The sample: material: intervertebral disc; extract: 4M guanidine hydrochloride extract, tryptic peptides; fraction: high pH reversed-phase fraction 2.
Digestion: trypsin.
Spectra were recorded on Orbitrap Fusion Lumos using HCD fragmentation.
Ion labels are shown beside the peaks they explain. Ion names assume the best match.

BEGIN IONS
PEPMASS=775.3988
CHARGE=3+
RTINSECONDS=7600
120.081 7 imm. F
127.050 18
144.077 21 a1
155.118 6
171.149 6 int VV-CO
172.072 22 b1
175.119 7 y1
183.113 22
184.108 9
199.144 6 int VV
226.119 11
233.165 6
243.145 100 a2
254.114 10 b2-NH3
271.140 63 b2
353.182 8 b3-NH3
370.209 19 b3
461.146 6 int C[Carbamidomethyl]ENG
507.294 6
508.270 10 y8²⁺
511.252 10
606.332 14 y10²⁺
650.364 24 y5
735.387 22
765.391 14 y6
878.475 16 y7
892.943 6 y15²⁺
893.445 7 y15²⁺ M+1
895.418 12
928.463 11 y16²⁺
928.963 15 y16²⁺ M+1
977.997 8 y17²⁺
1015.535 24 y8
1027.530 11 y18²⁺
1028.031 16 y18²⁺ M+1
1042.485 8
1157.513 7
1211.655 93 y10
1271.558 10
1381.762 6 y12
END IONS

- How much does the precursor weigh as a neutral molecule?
  The calculation (m/z − 1.00728) × 3 returns 2323.175 Da.

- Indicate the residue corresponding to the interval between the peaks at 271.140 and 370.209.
  A difference of 99.069 is observed; it matches valine (V), residue mass 99.068.

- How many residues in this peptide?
  Length: 20 residues.

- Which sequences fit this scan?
  [Carbamidomethyl]-NVVVAC[Carbamidomethyl]ENGLPVHLDQSIFR (85%)